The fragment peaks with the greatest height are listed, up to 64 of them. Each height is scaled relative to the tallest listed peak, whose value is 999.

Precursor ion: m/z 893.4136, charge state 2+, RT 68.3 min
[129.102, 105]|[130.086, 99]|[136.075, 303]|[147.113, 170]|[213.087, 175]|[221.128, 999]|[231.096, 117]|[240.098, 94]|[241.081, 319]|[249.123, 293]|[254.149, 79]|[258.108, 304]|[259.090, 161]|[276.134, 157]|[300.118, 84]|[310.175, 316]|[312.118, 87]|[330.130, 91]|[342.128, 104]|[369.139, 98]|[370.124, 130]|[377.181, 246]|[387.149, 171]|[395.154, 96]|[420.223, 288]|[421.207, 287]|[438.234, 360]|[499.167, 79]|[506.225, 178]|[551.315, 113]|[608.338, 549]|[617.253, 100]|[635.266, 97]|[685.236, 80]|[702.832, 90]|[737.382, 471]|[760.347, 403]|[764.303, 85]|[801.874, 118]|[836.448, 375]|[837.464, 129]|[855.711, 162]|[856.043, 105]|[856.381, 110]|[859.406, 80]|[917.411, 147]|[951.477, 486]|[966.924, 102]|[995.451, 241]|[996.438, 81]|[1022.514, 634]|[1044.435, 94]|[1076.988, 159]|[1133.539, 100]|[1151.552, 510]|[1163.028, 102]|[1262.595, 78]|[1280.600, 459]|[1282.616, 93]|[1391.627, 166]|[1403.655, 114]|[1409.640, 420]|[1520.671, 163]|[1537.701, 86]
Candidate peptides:
* TFQEEEADVEGIQYK (confidence 99%)
PTMs: none; Elemental formula: C78H116N18O30; Error: +1.2 ppm; Backbone bonds with an ion: 13 of 14; From protein: Nucleoporin Nup37 (NUP37, Q8NFH4); Species: Homo sapiens; Measured neutral mass: 1784.813 Da; Stretches of unproven order: T1-F2
Labelled peaks: 129.102 y1-H2O, 130.086 y1-NH3, 136.075 Imm-Y, 147.113 y1, 221.128 a2, 231.096 int EE-CO, 240.098 int QE-H2O, 241.081 int EE-H2O, 249.123 b2, 258.108 int QE, 259.090 int EE, 276.134 int FQ, 310.175 y2, 312.118 int EEA-H2O, 330.130 int EEA, 369.139 int QEE-H2O, 377.181 b3, 387.149 int QEE, 420.223 y3-H2O, 421.207 y3-NH3, 438.234 y3, 506.225 b4, 551.315 y4, 608.338 y5, 617.253 b5-H2O, 635.266 b5, 737.382 y6, 760.347 y13-H2O++, 764.303 b6, 836.448 y7, 951.477 y8, 1022.514 y9, 1133.539 y10-H2O, 1151.552 y10, 1262.595 y11-H2O, 1280.600 y11, 1391.627 y12-H2O, 1409.640 y12, 1520.671 y13-NH3, 1537.701 y13

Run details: Sample source (organism): Homo sapiens. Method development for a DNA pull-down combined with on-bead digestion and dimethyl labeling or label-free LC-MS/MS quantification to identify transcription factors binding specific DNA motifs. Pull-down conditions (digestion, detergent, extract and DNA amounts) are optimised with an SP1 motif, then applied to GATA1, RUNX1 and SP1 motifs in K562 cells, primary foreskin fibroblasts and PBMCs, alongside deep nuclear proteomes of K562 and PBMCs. Conditions of this sample: strain: K562; treatment: none (nuclear proteome); extract: nuclear extract, FASP digest; method: label-free, SAX fractionation; fraction: SAX pH 3. Fragmentation: HCD.